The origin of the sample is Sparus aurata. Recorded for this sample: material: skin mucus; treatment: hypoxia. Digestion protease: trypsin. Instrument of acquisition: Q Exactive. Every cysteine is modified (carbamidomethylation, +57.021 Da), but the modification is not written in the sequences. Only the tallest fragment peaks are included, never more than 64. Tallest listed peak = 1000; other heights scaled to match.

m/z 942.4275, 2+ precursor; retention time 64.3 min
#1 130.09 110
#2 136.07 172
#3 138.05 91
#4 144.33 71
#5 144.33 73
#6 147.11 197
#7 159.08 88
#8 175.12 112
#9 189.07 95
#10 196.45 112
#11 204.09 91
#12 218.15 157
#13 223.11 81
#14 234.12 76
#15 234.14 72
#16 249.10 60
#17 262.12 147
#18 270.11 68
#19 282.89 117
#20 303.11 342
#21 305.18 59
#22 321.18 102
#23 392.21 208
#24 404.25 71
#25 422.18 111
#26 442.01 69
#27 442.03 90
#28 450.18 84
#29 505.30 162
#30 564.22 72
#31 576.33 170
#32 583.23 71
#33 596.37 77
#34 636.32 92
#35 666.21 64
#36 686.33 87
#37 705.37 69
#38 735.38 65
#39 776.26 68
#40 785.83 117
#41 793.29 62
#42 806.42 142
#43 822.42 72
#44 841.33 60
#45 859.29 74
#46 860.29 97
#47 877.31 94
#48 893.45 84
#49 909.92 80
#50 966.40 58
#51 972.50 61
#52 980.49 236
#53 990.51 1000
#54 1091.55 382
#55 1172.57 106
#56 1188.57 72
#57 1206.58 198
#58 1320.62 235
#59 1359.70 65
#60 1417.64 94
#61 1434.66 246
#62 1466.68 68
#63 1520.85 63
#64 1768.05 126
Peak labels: 990.51 -> y10, 1091.55 -> y11, 303.11 -> b3, 1434.66 -> y14, 1320.62 -> y13, 392.21 -> y4, 1206.58 -> y12, 147.11 -> y1, 576.33 -> y6, 505.30 -> y5, 218.15 -> y2, 262.12 -> int NF, 806.42 -> y8, 422.18 -> a4, 130.09 -> y1-NH3, 189.07 -> b2, 1417.64 -> y14-NH3, 877.31 -> b8-NH3, 159.08 -> int SA, 893.45 -> y9, 450.18 -> b4, 234.12 -> int NF-CO, 1188.57 -> y12-H2O, 564.22 -> b5, 705.37 -> y7, 776.26 -> b7-NH3, 793.29 -> b7, 972.50 -> y10-H2O, 305.18 -> y3
ID: MGNFNNDTPSTEALSSAK
Certainty: very strong
Mods: none
Formula: C77H122N22O31S
Calculated mass: 1882.8367 Da
Backbone bonds with an ion: 16 of 17
Protein's organism: Sparus aurata
Peptide ends: one end was not made by the enzyme